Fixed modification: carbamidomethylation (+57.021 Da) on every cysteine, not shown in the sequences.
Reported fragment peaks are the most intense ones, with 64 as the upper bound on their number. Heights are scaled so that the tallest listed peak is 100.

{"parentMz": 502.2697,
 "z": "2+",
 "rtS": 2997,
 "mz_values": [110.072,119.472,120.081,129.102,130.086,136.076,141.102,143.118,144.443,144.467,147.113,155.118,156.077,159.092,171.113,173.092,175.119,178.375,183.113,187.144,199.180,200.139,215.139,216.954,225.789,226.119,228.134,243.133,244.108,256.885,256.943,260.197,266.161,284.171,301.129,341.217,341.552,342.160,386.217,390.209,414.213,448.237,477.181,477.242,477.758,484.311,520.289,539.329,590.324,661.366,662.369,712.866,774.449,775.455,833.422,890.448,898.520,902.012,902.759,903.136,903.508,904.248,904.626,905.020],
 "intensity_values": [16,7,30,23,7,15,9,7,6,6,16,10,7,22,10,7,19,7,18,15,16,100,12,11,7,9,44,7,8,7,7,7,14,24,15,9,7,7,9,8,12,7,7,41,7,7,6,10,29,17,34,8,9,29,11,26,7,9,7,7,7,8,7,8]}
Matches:
1. IGGWISGSAR [0.99]
Calculated mass: 1002.5247 Da
Precursor mass error: +0.2 ppm
Matched intensity: 39%
Bond coverage: 7 of 9
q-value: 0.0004
Protein: Uncharacterized protein (A0A0F7SK67)
Observed mass: 1002.525 Da
Residues whose order the peaks leave open: G7-A9
Peak identities:
143.118  a2
159.092  W immonium
171.113  b2
175.119  y1
200.139  a3
228.134  b3
301.129  int. GGW
386.217  a4
390.209  y4
414.213  b4
477.242  y5
590.324  y6
833.422  y8
890.448  y9

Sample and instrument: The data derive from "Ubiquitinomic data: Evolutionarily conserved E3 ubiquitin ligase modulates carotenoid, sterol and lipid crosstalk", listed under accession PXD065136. Taxonomy: Phaffia rhodozyma. Proteins were extracted from 12 h cultures in urea buffer, alkylated with iodoacetamide, digested with trypsin and desalted on C18. K-ε-GG peptides were enriched by antibody. Analysis used nanoLC C18 on a Q Exactive HF-X in positive mode, DDA top20 with HCD. Sample details: strain: CBS 6938; material: cells; time: 12 h culture; extract: K-ε-GG ubiquitin remnant peptide enrichment. For digestion, trypsin was used. Instrument: Q Exactive HF-X (fragmentation by HCD).